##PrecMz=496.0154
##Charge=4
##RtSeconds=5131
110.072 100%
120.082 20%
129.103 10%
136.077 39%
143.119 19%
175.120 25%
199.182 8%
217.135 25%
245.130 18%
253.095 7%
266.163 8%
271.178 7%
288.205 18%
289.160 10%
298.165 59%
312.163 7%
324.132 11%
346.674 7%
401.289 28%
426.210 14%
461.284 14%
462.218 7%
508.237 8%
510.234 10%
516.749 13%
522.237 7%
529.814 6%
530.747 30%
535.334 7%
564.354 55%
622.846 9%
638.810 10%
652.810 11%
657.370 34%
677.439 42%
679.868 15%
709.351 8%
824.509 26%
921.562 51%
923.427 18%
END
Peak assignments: y1+ +R at 175.120, y2+ +I at 288.205, y3+ +I at 401.289, y4+ +Y at 564.354, y5+ +I at 677.439, y6+ +F at 824.509, y7+ +P at 921.562, y7++ at 461.284, y8++ +H at 529.814, y10++ +AD at 622.846, y11++ +N at 679.868, b2+ +HK at 266.163, b4+ +DE at 510.234, b5++ +L at 312.163, b8+ +NAD at 923.427, b8++ at 462.218, b9++ +H at 530.747, b11++ +PF at 652.810, b12++ +I at 709.351, y2-NH3+ at 271.178, b9-NH3++ at 522.237, int PF-CO at 217.135, int PF at 245.130, int DH at 253.095, int ADH at 324.132, imm H at 110.072, imm F at 120.082, imm Y at 136.077
Peptide matches:
* HKDELNADHPFIYIIR (0.99)
Mods: none | Precursor error: +5.4 ppm | Protein: Serpin B5 (SERPINB5, P36952) | Species: Homo sapiens

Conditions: The sample comes from Homo sapiens. Conditions of this sample: material: saliva; clinical group: healthy; fraction: 7. Fragmentation by HCD.